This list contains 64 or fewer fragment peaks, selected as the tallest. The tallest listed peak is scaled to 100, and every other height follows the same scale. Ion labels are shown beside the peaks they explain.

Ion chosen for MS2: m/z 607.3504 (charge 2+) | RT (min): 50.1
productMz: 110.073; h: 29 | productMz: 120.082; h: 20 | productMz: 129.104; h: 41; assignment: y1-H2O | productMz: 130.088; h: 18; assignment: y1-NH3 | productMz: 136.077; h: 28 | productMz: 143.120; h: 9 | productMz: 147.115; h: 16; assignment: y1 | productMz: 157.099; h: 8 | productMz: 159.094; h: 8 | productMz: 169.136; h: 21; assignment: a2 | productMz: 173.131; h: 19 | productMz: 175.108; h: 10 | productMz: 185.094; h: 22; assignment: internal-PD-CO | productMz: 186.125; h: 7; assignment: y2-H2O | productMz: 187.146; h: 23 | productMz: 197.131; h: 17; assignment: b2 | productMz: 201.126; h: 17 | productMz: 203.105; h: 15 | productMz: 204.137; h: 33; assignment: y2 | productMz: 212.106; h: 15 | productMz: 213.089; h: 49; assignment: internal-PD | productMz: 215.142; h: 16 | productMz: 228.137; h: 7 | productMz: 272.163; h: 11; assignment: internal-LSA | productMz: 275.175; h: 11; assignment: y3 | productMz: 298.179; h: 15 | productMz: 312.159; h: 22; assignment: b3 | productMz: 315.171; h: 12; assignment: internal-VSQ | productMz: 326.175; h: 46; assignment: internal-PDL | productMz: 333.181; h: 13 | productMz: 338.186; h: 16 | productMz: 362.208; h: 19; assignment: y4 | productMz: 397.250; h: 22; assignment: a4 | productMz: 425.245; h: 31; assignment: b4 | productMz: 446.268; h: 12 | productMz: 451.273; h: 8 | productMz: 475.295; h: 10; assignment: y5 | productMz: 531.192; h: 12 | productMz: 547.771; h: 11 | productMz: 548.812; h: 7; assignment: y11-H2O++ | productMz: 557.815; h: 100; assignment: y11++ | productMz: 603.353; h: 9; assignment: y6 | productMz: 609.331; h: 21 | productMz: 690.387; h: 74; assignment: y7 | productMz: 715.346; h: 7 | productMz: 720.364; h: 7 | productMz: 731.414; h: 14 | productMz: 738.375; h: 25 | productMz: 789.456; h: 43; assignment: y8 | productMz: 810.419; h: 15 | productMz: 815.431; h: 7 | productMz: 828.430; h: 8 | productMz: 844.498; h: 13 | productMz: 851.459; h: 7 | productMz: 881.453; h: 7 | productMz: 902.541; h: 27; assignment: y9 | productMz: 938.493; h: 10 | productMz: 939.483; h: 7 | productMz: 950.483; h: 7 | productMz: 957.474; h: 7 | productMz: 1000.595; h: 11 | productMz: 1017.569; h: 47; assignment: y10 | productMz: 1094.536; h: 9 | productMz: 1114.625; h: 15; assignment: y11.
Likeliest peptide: VPDLVSQLSAGK - confident, 99%
Modifications: none
Monoisotopic mass: 1212.6714 Da
Error: +12.2 ppm
Explained intensity: 60%
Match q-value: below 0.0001
Neutral mass: 1212.686 Da
Residues whose order the peaks leave open: none
Further peaks fit a co-eluting peptide: LSHISTGGGASLEYLEGK (3+, m/z 606.99): b2 201.126, y3 333.181, b3 338.186, y4 446.268, b4 451.273, y5 609.331, y6 738.375, b9 810.419, y7 851.459, b10 881.453, y8 938.493

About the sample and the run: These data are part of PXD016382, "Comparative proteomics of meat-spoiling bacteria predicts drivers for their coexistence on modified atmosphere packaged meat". Sample details: material: bacterial cells; medium: meat simulation medium; time: exponential growth phase. Cleaved with trypsin. MS2 spectra: HCD, acquired on Q Exactive HF-X.